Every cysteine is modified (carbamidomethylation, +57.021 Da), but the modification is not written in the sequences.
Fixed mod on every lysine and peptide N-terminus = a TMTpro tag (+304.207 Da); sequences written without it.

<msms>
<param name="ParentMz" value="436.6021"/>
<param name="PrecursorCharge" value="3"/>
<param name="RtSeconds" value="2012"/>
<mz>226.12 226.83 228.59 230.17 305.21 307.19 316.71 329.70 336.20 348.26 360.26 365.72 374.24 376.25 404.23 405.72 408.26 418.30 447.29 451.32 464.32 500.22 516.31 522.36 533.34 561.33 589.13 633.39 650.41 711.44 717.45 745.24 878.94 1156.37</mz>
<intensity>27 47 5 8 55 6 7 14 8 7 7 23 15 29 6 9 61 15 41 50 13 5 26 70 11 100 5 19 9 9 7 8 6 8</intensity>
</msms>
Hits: {"AANPQAK": "very strong"}
Modified residues: only the fixed ones
Formula: C45[13C]14H100N12[15N]4O16
Theoretical neutral mass: 1306.7854 Da
Precursor error: -0.7 ppm
Backbone bonds with an ion: 6 of 6
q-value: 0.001
Precursor neutral mass: 1306.784 Da
Order taken from the database: none
Fragment assignments: b3 (561.33), y2 (522.36), tag ion (305.21), y1 (451.32), b2 (447.29), b1 (376.25), internal-PQ (226.12), y4-NH3++ (365.72), y3-NH3 (633.39), y4++ (374.24), a3 (533.34), y3 (650.41), a1 (348.26)

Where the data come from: enzyme=trypsin. The spectra were recorded on Orbitrap Fusion Lumos.